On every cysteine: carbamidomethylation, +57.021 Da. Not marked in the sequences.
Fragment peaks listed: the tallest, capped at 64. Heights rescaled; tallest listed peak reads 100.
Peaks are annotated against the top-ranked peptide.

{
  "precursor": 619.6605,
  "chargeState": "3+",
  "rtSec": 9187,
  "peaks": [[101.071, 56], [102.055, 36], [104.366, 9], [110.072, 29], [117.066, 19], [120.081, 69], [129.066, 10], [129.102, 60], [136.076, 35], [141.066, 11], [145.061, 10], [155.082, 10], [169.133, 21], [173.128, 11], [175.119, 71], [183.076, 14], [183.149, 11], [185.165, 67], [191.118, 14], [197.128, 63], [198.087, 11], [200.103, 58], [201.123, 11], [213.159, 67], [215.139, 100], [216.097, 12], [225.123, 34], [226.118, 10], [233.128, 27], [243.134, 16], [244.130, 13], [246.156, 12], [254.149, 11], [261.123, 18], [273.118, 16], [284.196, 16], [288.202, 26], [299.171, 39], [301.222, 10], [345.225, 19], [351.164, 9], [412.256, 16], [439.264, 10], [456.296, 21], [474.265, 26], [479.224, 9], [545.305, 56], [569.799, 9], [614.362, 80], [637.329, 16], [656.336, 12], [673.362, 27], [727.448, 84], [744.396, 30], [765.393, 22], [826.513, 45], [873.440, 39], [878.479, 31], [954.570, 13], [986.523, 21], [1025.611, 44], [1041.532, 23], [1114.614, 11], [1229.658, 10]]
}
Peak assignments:
| m/z | ion |
|---|---|
| 175.119 | y1 |
| 246.156 | y2 |
| 345.225 | y3 |
| 474.265 | y4 |
| 545.305 | y5 |
| 673.362 | y6 |
| 744.396 | y7 |
| 873.440 | y8 |
| 986.523 | y9 |
| 1114.614 | y10 |
| 1229.658 | y11 |
| 243.134 | b2 |
| 656.336 | y6-NH3 |
| 225.123 | b2-H2O |
| 102.055 | a1 |
| 215.139 | a2 |
| 273.118 | internal GSQ |
| 101.071 | immonium Q |
Likeliest peptide: ELGSQLDKLEAQAEVAR (confident, 99%)
Modifications: none; Error: -2.3 ppm; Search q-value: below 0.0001; Protein's organism: Bordetella bronchiseptica; Stretches of unproven order: E1-L2, G3-L6
Likely also present: IVAQVLGTPALR [z=2] - b2 213.159, b3 284.196, y2 288.202, b4 412.256, y4 456.296, y6 614.362, y7 727.448, y8 826.513, y9 954.570, y10 1025.611

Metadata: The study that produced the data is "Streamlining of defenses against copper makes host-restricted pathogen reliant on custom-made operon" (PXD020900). The origin of the sample is Bordetella bronchiseptica. Experimental condition: material: cells; medium: Stainer-Scholte medium. Proteolysis: trypsin. The instrument was Q Exactive.